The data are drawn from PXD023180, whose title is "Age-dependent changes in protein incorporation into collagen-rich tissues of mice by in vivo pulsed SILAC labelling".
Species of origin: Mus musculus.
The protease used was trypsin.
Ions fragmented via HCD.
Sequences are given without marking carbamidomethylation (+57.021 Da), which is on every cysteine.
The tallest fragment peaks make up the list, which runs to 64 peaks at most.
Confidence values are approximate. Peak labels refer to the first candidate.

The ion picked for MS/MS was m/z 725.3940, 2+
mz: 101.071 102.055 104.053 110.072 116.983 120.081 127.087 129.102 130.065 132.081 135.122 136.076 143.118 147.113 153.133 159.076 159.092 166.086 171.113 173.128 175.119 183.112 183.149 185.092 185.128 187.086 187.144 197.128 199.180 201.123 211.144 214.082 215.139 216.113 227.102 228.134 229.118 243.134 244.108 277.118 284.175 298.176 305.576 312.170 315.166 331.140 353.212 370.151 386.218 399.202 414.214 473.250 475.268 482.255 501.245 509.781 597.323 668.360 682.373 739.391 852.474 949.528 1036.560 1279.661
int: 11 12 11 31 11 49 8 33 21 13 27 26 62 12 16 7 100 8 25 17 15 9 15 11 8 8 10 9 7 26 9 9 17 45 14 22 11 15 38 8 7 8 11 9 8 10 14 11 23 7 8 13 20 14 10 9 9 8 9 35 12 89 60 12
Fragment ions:
ion	m/z
y1	153.13
y3	353.21
y4	482.26
y6	682.37
y7	739.39
y8	852.47
y9	949.53
y9++	475.27
y10	1036.56
y12	1279.66
b2	171.11
b3	228.13
b4	414.21
b5	501.25
y1-H2O	135.12
y10-H2O++	509.78
a2	143.12
a4	386.22
a5	473.25
internal SL-CO	173.13
internal SL-H2O	183.11
internal PL-CO	183.15
internal SP	185.09
internal SL	201.12
internal PL	211.14
internal LE-CO	215.14
internal GW-CO	216.11
internal LE	243.13
internal GW	244.11
internal SPL	298.18
internal GWS	331.14
internal PLGSLE	597.32
imm. E	102.06
imm. W	159.09
Top hit: GIGWSPLGSLEAEK[Label:13C(6)] (0.90)
PTMs: a heavy SILAC label on K14
Formula: C59[13C]6H102N16O21
Theoretical neutral mass: 1448.7607 Da
Explained intensity: 67%
Backbone bonds with an ion: 10 of 13
Source protein: Nebulin (Neb, A0A571BF58)
Species: Mus musculus
Residues the ladder does not order: G1-I2, S9-L10, A12-E13